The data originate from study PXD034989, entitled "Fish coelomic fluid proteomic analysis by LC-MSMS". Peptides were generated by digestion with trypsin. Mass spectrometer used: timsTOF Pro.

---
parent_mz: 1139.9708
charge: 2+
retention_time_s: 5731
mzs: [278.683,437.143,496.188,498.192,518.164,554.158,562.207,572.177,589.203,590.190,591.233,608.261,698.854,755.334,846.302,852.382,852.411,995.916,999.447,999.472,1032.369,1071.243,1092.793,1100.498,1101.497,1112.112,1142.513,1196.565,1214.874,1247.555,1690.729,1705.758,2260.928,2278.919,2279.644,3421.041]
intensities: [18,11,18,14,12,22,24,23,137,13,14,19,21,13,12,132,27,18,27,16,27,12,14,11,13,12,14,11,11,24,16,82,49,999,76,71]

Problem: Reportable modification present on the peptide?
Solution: Yes. To be listed: carbamidomethylation on C1, carbamidomethylation on C7, carbamidomethylation on C15 and carbamidomethylation on C16.

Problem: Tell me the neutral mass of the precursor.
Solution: Take the m/z, subtract 1.00728, multiply what remains by 2, and you get 2277.927 Da.

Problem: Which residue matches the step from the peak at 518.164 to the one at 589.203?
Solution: A gap of 71.039 fits alanine (A), residue mass 71.037.

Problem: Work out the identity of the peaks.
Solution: 518.16 [b4], 572.18 [b5-NH3], 589.20 [b5], 591.23 [y4-NH3], 608.26 [y4], 755.33 [y5], 852.38 [y6], 995.92 [y15²⁺], 999.45 [y7], 1032.37 [b8], 1100.50 [y8], 1101.50 [y8+i], 1247.56 [y9], 1690.73 [y12], 2278.92 [p]

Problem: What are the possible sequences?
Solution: C[Carbamidomethyl]QNDAPC[Carbamidomethyl]WFTFPFLC[Carbamidomethyl]C[Carbamidomethyl]R
Match confidence: near certain

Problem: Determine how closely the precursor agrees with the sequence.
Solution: With a calculated m/z of 1139.9681, the error comes to +2.4 ppm.

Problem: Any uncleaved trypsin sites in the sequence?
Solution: No site was missed.

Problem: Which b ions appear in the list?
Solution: b4, b5 and b8.